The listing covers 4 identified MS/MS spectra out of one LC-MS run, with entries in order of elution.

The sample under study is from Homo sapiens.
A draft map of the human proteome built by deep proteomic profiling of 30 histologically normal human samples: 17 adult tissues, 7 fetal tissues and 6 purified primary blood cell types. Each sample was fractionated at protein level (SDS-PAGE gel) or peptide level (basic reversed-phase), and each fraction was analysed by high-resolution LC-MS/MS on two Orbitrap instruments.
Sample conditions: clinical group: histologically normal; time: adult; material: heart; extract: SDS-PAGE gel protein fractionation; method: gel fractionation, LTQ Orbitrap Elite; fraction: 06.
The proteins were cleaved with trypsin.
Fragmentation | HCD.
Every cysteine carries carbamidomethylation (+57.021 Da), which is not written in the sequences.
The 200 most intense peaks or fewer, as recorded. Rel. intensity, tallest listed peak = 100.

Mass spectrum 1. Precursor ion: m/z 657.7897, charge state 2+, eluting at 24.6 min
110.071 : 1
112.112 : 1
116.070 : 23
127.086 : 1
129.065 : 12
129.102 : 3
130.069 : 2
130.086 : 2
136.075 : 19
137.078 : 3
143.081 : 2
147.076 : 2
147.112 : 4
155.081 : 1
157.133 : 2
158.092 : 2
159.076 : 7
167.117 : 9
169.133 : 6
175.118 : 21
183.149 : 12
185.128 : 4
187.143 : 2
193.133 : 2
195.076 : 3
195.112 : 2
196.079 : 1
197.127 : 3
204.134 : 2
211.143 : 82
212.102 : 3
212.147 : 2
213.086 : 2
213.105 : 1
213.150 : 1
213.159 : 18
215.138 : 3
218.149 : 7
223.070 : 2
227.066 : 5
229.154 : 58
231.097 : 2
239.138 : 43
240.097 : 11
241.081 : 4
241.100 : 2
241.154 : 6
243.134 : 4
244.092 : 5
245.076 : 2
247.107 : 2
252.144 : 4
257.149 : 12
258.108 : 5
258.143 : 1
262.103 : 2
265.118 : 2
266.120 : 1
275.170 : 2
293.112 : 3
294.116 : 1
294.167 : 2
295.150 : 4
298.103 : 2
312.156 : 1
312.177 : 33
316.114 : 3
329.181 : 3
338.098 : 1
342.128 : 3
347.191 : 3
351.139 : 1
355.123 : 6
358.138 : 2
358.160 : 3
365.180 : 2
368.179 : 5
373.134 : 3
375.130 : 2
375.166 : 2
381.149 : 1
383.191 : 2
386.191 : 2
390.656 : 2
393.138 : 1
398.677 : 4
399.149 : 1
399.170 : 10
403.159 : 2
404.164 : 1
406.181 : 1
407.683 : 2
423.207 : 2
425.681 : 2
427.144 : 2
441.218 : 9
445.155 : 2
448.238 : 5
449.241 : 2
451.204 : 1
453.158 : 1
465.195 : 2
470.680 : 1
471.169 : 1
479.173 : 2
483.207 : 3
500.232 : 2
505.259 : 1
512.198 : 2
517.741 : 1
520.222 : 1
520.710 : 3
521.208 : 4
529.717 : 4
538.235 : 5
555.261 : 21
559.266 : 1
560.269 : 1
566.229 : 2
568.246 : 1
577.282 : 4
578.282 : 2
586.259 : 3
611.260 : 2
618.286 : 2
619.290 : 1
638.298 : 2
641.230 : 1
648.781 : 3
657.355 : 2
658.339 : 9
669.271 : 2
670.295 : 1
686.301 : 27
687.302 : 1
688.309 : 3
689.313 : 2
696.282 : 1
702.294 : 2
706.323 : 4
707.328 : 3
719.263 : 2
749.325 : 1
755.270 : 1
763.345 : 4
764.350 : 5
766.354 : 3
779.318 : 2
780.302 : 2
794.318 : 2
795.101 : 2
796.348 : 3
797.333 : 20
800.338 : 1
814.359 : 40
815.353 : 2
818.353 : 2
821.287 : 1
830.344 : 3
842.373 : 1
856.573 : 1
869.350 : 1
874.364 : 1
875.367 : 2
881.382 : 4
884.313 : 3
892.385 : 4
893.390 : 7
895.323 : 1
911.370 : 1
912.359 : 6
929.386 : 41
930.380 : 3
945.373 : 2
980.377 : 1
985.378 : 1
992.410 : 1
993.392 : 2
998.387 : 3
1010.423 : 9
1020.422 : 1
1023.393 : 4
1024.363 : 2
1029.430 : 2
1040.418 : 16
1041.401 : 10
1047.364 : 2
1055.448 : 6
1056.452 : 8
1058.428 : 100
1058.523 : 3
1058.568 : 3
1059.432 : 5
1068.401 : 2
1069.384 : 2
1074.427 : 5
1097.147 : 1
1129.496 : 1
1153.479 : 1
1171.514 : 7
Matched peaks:
175.118: y1
312.177: y2
441.218: y3
555.261: y4
686.301: y5
814.359: y6
407.683: y6 2+
929.386: y7
465.195: y7 2+
1058.428: y8
529.717: y8 2+
1171.514: y9
586.259: y9 2+
257.149: b2
386.191: b3
874.364: b7
158.092: y1-NH3
294.167: y2-H2O
295.150: y2-NH3
423.207: y3-H2O
538.235: y4-NH3
669.271: y5-NH3
796.348: y6-H2O
797.333: y6-NH3
398.677: y6-H2O 2+
399.170: y6-NH3 2+
911.370: y7-H2O
912.359: y7-NH3
1040.418: y8-H2O
1041.401: y8-NH3
520.710: y8-H2O 2+
521.208: y8-NH3 2+
239.138: b2-H2O
368.179: b3-H2O
483.207: b4-H2O
611.260: b5-H2O
116.070: a1
229.154: a2
648.781: precursor-H2O 2+
215.138: internal LE-CO
227.066: internal ED-H2O
243.134: internal LE
244.092: internal DQ
245.076: internal ED
355.123: internal EDQ-H2O
358.160: internal LED
373.134: internal EDQ
375.130: internal DQM
381.149: internal NEH
110.071: imm H
687.302: y5 isotope
1059.432: y8 isotope
Potential peptides:
* [Acetyl]-TLEDQMNEHR, secure
Protein match: Myosin-7 (MYH7, P12883)
Neutral mass: 1313.565 Da

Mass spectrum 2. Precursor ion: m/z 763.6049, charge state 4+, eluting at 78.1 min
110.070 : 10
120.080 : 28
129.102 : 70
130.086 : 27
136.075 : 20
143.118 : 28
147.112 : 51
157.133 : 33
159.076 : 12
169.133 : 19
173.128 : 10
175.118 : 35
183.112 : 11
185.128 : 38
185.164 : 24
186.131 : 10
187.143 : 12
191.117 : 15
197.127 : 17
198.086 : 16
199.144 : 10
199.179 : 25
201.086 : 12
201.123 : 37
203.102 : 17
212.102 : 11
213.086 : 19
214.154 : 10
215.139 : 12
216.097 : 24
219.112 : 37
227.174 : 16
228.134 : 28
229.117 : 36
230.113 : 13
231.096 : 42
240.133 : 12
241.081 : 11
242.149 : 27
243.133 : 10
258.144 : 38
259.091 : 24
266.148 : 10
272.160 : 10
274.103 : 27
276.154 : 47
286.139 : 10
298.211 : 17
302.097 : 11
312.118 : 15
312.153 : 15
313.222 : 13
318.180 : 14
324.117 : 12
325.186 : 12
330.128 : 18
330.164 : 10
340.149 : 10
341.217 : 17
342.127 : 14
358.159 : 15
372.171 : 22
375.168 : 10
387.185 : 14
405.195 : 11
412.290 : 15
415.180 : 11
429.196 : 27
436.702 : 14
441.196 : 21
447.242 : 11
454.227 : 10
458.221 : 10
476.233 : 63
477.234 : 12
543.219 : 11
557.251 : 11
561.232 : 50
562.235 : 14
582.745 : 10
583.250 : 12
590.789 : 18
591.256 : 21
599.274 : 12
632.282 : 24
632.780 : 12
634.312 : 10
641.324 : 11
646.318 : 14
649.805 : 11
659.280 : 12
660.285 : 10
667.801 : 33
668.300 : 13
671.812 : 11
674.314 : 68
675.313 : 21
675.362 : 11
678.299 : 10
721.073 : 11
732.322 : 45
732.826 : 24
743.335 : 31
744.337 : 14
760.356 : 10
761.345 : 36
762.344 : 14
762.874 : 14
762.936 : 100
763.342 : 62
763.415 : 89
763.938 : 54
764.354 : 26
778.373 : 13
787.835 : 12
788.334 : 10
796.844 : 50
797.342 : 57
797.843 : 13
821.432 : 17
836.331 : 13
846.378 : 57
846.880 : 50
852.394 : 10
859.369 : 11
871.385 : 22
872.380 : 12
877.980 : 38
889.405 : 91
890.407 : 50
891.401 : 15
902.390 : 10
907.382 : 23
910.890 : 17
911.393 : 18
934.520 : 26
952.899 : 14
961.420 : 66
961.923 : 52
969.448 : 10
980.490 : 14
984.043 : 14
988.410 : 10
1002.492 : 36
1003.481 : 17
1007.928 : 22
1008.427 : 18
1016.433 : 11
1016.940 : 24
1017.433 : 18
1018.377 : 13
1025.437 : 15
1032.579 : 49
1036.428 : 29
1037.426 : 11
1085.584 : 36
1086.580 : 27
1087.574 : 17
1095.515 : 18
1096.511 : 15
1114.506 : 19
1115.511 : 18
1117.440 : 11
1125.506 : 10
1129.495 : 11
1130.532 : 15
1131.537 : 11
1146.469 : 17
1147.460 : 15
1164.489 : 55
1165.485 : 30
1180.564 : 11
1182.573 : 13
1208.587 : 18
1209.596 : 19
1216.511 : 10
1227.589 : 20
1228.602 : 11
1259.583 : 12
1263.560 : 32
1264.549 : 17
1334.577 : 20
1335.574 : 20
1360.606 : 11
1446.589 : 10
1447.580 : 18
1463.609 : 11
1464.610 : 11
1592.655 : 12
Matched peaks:
147.112: y1
276.154: y2
405.195: y3
203.102: y3 2+
476.233: y4
591.256: y5
907.382: y7
1036.428: y8
1164.489: y9
582.745: y9 2+
1263.560: y10
632.282: y10 2+
667.801: y11 2+
732.322: y12 2+
796.844: y13 2+
846.378: y14 2+
910.890: y15 2+
961.420: y16 2+
1025.437: y17 2+
375.168: b3
561.232: b5
674.314: b6
761.345: b7
889.405: b8
1002.492: b9
1130.532: b10
129.102: y1-H2O
130.086: y1-NH3
258.144: y2-H2O
387.185: y3-H2O
458.221: y4-H2O
1146.469: y9-H2O
659.280: y11-NH3 2+
787.835: y13-H2O 2+
902.390: y15-NH3 2+
952.899: y16-NH3 2+
1016.433: y17-H2O 2+
1016.940: y17-NH3 2+
543.219: b5-H2O
743.335: b7-H2O
372.171: b7-H2O 2+
871.385: b8-H2O
671.812: b12-H2O 2+
646.318: a6
173.128: internal LS-CO
183.112: internal LS-H2O
198.086: internal SQ-H2O
201.086: internal EA
201.123: internal LS
212.102: internal QT-H2O
213.086: internal TE-H2O
214.154: internal QL-CO
216.097: internal SQ
228.134: internal VQ
229.117: internal DL
230.113: internal QT
231.096: internal TE
241.081: internal EE-H2O
242.149: internal QL
259.091: internal EE
302.097: internal DAD
312.118: internal EEA-H2O
312.153: internal TEV-H2O
330.128: internal EEA
330.164: internal TEV
340.149: internal EVE-H2O
358.159: internal EVE
415.180: internal DADL
429.196: internal VEEA
477.234: y4 isotope
562.235: b5 isotope
583.250: y9 2+ isotope
632.780: y10 2+ isotope
668.300: y11 2+ isotope
675.313: b6 isotope
732.826: y12 2+ isotope
744.337: b7-H2O isotope
762.344: b7 isotope
788.334: y13-H2O 2+ isotope
797.342: y13 2+ isotope
797.843: y13 2+ 2nd isotope
846.880: y14 2+ isotope
890.407: b8 isotope
911.393: y15 2+ isotope
961.923: y16 2+ isotope
1037.426: y8 isotope
1131.537: b10 isotope
1165.485: y9 isotope
Potential peptides:
* KMDADLSQLQTEVEEAVQECRN[Deamidated]AEEK, secure
Protein match: Myosin-7 (MYH7, P12883)
Neutral mass: 3050.390 Da

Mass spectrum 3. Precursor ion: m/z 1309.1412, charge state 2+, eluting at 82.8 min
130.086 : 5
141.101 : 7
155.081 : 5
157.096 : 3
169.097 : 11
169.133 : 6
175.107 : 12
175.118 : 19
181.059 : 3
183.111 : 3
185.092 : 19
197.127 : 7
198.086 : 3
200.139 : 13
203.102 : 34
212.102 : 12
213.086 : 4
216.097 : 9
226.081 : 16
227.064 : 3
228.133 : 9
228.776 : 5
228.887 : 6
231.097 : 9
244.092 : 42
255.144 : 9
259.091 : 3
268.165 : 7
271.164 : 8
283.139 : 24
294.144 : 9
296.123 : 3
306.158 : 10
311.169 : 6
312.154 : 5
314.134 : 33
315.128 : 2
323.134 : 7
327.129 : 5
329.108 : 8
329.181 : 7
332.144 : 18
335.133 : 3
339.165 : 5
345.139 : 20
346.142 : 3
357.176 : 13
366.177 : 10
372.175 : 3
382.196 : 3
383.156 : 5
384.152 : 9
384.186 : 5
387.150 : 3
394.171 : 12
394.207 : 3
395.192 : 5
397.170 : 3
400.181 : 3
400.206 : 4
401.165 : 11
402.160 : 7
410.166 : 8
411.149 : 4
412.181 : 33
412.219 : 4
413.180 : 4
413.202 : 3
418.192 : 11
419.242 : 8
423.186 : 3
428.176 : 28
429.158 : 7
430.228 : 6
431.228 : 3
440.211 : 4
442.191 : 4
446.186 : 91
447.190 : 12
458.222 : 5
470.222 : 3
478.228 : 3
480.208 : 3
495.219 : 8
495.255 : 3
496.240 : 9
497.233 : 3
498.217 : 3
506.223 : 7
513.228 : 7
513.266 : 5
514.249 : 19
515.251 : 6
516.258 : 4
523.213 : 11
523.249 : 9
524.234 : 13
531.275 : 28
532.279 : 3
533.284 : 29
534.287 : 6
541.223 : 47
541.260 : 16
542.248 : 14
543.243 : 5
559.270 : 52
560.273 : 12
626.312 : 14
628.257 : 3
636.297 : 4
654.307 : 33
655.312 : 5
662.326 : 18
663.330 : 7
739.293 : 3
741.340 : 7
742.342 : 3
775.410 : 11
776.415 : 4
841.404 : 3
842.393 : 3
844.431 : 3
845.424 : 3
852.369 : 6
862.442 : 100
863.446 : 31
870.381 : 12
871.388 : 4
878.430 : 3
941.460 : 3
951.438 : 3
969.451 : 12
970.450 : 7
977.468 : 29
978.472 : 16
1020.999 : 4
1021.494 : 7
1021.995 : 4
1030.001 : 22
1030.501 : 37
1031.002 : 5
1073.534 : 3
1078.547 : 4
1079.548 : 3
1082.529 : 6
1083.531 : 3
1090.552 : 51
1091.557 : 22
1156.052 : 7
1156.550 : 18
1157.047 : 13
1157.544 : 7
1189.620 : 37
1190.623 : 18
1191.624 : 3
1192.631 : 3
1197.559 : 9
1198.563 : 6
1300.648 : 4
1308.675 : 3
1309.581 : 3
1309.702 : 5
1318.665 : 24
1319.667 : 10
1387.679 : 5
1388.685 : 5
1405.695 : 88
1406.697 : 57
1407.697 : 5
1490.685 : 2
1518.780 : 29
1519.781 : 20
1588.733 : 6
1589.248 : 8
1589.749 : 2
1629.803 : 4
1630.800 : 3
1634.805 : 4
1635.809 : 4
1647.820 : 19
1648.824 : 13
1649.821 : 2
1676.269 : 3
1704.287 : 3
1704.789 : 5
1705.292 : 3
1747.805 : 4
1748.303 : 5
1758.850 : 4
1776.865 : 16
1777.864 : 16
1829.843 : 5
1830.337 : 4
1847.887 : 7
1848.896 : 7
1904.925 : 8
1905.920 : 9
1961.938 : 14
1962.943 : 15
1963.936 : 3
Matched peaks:
175.118: y1
306.158: y2
419.242: y3
533.284: y4
662.326: y5
775.410: y6
862.442: y7
977.468: y8
1090.552: y9
1189.620: y10
1318.665: y11
1405.695: y12
1518.780: y13
1647.820: y14
1776.865: y15
1847.887: y16
1904.925: y17
1961.938: y18
1030.001: y19 2+
203.102: b2
332.144: b3
446.186: b4
559.270: b5
841.404: b9
844.431: y7-H2O
1073.534: y9-NH3
1300.648: y11-H2O
1387.679: y12-H2O
1629.803: y14-H2O
1758.850: y15-H2O
1020.999: y19-H2O 2+
1021.494: y19-NH3 2+
185.092: b2-H2O
314.134: b3-H2O
428.176: b4-H2O
429.158: b4-NH3
541.260: b5-H2O
542.248: b5-NH3
175.107: a2
418.192: a4
531.275: a5
155.081: internal PG
200.139: internal NI-CO
212.102: internal PGG
213.086: internal TE-H2O
216.097: internal EN-CO
226.081: internal EN-H2O
228.133: internal NI
231.097: internal TE
244.092: internal EN
259.091: internal EE
268.165: internal IPG
283.139: internal PGGA
315.128: internal GGAE
327.129: internal TEN-H2O
339.165: internal ENI-H2O
345.139: internal TEN
357.176: internal ENI
372.175: internal EEI
387.150: internal GAEE
412.181: internal PGGAE
458.222: internal TENI
541.223: internal PGGAEE
346.142: internal TEN isotope
447.190: b4 isotope
532.279: a5 isotope
534.287: y4 isotope
560.273: b5 isotope
663.330: y5 isotope
776.415: y6 isotope
863.446: y7 isotope
978.472: y8 isotope
1021.995: y19-NH3 2+ isotope
1030.501: y19 2+ isotope
1031.002: y19 2+ 2nd isotope
1091.557: y9 isotope
1190.623: y10 isotope
1191.624: y10 2nd isotope
1192.631: y10 3rd isotope
1319.667: y11 isotope
1388.685: y12-H2O isotope
1406.697: y12 isotope
1407.697: y12 2nd isotope
1519.781: y13 isotope
1630.800: y14-H2O isotope
1648.824: y14 isotope
1649.821: y14 2nd isotope
1777.864: y15 isotope
1848.896: y16 isotope
1905.920: y17 isotope
1962.943: y18 isotope
1963.936: y18 2nd isotope
Potential peptides:
* TTENIPGGAEEISEVLDSLENLMR, secure
Protein match: Dystrophin (DMD, P11532)
Neutral mass: 2616.268 Da

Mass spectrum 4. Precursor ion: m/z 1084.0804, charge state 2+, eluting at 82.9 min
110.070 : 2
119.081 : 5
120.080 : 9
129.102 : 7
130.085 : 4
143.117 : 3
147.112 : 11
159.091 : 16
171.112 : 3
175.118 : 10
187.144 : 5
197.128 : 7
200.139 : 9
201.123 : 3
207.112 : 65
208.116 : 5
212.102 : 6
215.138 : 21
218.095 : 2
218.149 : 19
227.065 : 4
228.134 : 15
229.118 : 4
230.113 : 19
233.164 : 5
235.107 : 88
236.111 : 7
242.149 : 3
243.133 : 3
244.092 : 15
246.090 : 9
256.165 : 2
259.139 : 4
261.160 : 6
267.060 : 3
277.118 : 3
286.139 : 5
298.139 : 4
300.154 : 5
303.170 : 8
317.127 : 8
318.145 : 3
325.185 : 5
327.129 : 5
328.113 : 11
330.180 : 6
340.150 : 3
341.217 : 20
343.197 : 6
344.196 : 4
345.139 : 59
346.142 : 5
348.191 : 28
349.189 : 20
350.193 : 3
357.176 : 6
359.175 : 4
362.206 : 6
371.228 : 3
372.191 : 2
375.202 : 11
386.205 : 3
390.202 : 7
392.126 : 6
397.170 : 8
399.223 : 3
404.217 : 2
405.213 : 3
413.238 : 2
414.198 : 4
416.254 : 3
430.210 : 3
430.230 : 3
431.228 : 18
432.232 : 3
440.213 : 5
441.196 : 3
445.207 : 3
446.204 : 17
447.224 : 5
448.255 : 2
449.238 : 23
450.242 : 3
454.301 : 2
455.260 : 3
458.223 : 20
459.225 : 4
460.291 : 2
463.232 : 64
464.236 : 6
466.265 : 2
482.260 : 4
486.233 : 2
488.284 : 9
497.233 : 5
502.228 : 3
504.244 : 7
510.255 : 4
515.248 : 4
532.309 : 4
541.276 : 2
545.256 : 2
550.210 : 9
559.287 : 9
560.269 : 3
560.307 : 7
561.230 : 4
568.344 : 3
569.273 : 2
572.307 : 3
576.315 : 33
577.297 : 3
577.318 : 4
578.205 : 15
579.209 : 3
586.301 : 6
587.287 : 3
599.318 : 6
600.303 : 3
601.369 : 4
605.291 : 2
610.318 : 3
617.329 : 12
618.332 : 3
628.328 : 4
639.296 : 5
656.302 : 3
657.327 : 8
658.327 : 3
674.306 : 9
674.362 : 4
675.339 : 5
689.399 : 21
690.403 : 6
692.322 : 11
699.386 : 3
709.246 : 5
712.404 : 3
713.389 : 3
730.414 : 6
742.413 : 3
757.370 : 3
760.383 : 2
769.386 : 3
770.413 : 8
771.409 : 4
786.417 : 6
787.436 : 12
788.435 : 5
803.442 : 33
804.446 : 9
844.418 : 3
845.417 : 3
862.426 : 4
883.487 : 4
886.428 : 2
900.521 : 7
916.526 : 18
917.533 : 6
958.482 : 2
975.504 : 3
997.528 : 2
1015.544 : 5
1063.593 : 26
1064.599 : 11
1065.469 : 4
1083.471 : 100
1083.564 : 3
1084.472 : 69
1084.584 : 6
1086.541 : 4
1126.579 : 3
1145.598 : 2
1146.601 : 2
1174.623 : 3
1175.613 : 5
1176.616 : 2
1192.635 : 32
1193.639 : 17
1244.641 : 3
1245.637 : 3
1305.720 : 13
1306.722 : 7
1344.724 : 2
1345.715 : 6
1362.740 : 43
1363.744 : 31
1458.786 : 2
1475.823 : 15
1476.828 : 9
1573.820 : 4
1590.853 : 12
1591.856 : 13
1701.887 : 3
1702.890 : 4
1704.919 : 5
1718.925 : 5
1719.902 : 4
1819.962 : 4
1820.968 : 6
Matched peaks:
147.112: y1
218.149: y2
349.189: y3
463.232: y4
576.315: y5
689.399: y6
803.442: y7
916.526: y8
1063.593: y9
1192.635: y10
1305.720: y11
1362.740: y12
1475.823: y13
1590.853: y14
1718.925: y15
1819.962: y16
235.107: b2
348.191: b3
449.238: b4
577.297: b5
692.322: b6
862.426: b8
975.504: b9
1704.919: b15
129.102: y1-H2O
130.085: y1-NH3
200.139: y2-H2O
201.123: y2-NH3
446.204: y4-NH3
786.417: y7-NH3
1174.623: y10-H2O
1175.613: y10-NH3
1344.724: y12-H2O
1345.715: y12-NH3
1458.786: y13-NH3
1701.887: y15-NH3
330.180: b3-H2O
431.228: b4-H2O
559.287: b5-H2O
560.269: b5-NH3
674.306: b6-H2O
844.418: b8-H2O
958.482: b9-NH3
1086.541: b10-H2O
1573.820: b14-H2O
207.112: a2
143.117: internal LG-CO
171.112: internal LG
187.144: internal IT-CO
197.128: internal IT-H2O
212.102: internal TQ-H2O
215.138: internal IT
218.095: internal NM-CO
228.134: internal LN
229.118: internal DL
230.113: internal TQ
233.164: internal FI-CO
243.133: internal LE
244.092: internal QD
246.090: internal NM
261.160: internal FI
277.118: internal EF
286.139: internal DLG
300.154: internal GLE
317.127: internal NMA
325.185: internal ITQ-H2O
327.129: internal TQD-H2O
341.217: internal LNL
343.197: internal ITQ
344.196: internal FIT-H2O
345.139: internal TQD
357.176: internal QDL
359.175: internal INM
362.206: internal FIT
372.191: internal LEF-H2O
375.202: internal FLN
390.202: internal LEF
399.223: internal DLGL
413.238: internal LGLE
414.198: internal QDLG
430.210: internal INMA
447.224: internal GLEF
454.301: internal LNLI
455.260: internal NLIN
458.223: internal ITQD
488.284: internal FLNL
504.244: internal EFLN
120.080: imm F
208.116: a2 isotope
236.111: b2 isotope
346.142: internal TQD isotope
350.193: y3 isotope
432.232: b4-H2O isotope
450.242: b4 isotope
459.225: internal ITQD isotope
464.236: y4 isotope
577.318: y5 isotope
690.403: y6 isotope
804.446: y7 isotope
845.417: b8-H2O isotope
917.533: y8 isotope
1064.599: y9 isotope
1176.616: y10-NH3 isotope
1193.639: y10 isotope
1306.722: y11 isotope
1363.744: y12 isotope
1476.828: y13 isotope
1591.856: y14 isotope
1702.890: y15-NH3 isotope
1820.968: y16 isotope
Potential peptides:
* SFITQDLGLEFLNLINMAK, secure
Protein match: Coiled-coil domain-containing protein 141 (CCDC141, Q6ZP82)
Neutral mass: 2166.146 Da